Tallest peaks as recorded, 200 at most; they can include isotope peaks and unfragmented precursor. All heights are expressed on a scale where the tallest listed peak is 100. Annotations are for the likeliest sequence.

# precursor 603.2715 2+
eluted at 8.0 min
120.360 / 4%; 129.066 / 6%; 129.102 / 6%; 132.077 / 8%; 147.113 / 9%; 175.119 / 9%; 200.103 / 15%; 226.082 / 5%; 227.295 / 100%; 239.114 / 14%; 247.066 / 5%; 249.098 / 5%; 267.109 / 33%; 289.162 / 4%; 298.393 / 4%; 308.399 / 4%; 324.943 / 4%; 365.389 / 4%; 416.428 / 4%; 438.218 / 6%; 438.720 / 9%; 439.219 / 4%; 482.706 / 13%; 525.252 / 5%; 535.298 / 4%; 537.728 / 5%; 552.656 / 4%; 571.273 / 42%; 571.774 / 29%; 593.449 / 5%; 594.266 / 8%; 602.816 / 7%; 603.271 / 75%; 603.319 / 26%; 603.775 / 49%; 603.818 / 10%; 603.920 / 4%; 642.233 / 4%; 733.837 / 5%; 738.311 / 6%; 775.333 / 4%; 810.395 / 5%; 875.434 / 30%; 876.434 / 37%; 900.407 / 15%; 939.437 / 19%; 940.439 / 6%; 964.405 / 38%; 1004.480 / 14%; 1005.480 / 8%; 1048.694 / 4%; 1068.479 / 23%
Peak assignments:
ion	m/z
y1	175.119
a2	239.114
b2-H2O	249.098
b2	267.109
y2	289.162
y4	535.298
p-CH4SO(2+)	571.273
p-CH4SO(2+)+i	571.774
p-H2O(2+)	594.266
p(2+)	603.271
p(2+)+i	603.775
y6	810.395
y7-CH4SO	875.434
y7	939.437
y7+i	940.439
y8-CH4SO	1004.480
y8-CH4SO+i	1005.480
y8	1068.479
Top hit: HEEQM(ox)FVNR - 99%
Elemental formula: C50H76N16O17S
Error: -0.9 ppm
Share of listed intensity explained: 49%
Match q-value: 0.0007
From protein: Versican core protein (VCAN, P13611)
Location: 3210-3218
Measured neutral mass: 1204.528 Da

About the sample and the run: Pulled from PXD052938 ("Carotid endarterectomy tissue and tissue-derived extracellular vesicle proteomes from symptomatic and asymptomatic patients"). Taxonomy: Homo sapiens. The proteins were cleaved with trypsin. Spectra were acquired by HCD fragmentation; the instrument was Orbitrap Exploris 480.